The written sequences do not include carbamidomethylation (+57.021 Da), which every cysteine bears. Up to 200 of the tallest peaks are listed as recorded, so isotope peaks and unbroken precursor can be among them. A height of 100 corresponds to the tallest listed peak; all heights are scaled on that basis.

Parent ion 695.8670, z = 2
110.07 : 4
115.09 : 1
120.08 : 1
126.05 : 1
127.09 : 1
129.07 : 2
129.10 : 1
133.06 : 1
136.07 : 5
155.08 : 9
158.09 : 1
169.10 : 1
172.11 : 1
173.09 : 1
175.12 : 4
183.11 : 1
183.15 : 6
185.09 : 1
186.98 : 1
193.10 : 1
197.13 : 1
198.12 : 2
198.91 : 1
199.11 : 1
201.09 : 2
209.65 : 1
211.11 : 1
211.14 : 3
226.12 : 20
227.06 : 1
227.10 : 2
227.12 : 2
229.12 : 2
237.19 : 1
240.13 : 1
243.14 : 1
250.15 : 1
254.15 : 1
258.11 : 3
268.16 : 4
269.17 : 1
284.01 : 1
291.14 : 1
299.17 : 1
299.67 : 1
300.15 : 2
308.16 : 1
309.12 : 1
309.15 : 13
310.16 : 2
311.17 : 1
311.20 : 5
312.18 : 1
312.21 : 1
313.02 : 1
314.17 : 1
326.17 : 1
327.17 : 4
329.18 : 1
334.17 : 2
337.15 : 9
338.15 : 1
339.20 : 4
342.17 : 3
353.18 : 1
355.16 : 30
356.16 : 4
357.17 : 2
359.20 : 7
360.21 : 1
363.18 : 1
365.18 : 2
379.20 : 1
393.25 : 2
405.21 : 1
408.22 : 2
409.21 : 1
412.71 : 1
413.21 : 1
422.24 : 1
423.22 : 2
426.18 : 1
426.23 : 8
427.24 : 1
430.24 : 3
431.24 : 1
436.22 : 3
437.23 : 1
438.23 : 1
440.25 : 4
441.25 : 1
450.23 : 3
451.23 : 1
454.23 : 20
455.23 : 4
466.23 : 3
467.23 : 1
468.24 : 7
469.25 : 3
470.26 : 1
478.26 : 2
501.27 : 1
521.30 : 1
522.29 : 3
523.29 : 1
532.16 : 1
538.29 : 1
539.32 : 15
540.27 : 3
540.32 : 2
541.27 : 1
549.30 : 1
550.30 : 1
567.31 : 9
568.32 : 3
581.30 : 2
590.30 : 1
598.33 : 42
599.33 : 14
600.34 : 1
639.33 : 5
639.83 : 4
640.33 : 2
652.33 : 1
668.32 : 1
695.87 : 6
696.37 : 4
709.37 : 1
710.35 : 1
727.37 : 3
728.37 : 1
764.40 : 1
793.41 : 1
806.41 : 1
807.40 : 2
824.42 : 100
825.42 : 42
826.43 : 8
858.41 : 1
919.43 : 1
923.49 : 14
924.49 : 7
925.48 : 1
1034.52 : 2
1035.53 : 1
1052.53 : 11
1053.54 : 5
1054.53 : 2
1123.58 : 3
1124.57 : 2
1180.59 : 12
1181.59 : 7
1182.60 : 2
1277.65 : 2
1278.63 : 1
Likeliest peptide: LPGAEVPEPAAPSR
Confidence: very high
Modified residues: none
Matched intensity: 84%
Bond coverage: 12 of 13
Source protein: Transcription factor SOX-2 (SOX2, P48431)
Position in protein: 278-291
Taxon: Homo sapiens
Neutral mass: 1389.719 Da
Matched peaks: int PG-28 (127.09) | int GA (129.07) | int PG (155.08) | y1-17 (158.09) | int PA (169.10) | int AE-28 (173.09) | y1 (175.12) | a2 (183.15) | int PS (185.09) | int VP (197.13) | int PE-28 (199.11) | int AE (201.09) | int EV-18 (211.11) | b2 (211.14) | int PGA (226.12) | int PE (227.10) | int PGA 13C (227.12) | int EV (229.12) | int PAA (240.13) | b3-18 (250.15) | int GAE (258.11) | b3 (268.16) | b3 13C (269.17) | int AEV (300.15) | int EVP-18 (308.16) | a4 (311.20) | a4 13C (312.21) | int EVP (326.17) | int AAPS (327.17) | b4 (339.20) | y3-17 (342.17) | int PGAE (355.16) | int PGAE 13C (356.16) | int GAEV (357.17) | y3 (359.20) | y3 13C (360.21) | y8(2+) (412.71) | y4-17 (413.21) | int VPEP (423.22) | y4 (430.24) | y4 13C (431.24) | a5 (440.25) | a5 13C (441.25) | b5-18 (450.23) | b5-18 13C (451.23) | int PGAEV (454.23) | int PGAEV 13C (455.23) | int PEPAA (466.23) | int PEPAA 13C (467.23) | b5 (468.24) | b5 13C (469.25) | y5 (501.27) | a6 (539.32) | a6 13C (540.32) | b6-18 (549.30) | b6 (567.31) | b6 13C (568.32) | y6-17 (581.30) | y6 (598.33) | y6 13C (599.33) | y6 13C2 (600.34) | y13(2+) (639.33) | y13(2+) 13C (639.83) | y13(2+) 13C2 (640.33) | precursor(2+) (695.87) | precursor(2+) 13C (696.37) | y7 (727.37) | b8 (793.41) | y8-18 (806.41) | y8-17 (807.40) | y8 (824.42) | y8 13C (825.42) | y8 13C2 (826.43) | y9 (923.49) | y9 13C (924.49) | y10-18 (1034.52) | y10-18 13C (1035.53) | y10 (1052.53) | y10 13C (1053.54) | y12 (1180.59) | y12 13C (1181.59) | y12 13C2 (1182.60) | y13 (1277.65)

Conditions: The biological source of the sample is Homo sapiens. Peptides were fragmented with HCD.